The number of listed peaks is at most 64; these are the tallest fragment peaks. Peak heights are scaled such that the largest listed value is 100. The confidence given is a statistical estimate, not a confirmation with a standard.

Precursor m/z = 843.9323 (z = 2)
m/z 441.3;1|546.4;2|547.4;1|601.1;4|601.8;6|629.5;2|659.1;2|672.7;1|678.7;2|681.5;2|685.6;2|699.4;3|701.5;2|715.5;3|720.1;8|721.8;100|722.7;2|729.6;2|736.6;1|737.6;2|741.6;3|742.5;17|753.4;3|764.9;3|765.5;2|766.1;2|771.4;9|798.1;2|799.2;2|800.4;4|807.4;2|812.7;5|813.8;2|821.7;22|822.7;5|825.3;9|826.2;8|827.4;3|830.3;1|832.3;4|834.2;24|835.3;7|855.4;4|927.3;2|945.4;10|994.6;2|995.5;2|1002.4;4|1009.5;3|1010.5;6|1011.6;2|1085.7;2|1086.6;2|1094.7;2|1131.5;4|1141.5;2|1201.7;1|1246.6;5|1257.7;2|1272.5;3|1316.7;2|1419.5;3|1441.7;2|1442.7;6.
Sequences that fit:
* MLPVDEFLPVMFDK(+6) (prob. 0.99)
Formula: C73[13C]6H121N15O21S2
Calculated monoisotopic mass: 1685.8504 Da
Cleavages seen: 7 of 13
Protein's organism: Mus musculus
Stretches of unproven order: M1-L2, P3-V4, P9-M11, F12-K14
Annotation: 721.8 y(12)(2+) | 742.5 y(6) | 945.4 b(8) | 1442.7 y(12) | 1246.6 y(10) | 832.3 b(7) | 1131.5 y(9) | 855.4 y(7) | 1002.4 y(8) | 1272.5 b(11)

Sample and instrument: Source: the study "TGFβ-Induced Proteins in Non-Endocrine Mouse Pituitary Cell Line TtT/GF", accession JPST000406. The sample material stems from Mus musculus. The sample: strain: TtT/GF; material: cultured cells; silac mix: vehicle (light) and SB431542 TGFβ receptor I inhibitor (heavy); fraction: fraction 2. The enzyme used for digestion was trypsin. The data come from LTQ Orbitrap. Low-resolution MS/MS; allow 0.5 m/z on fragment masses.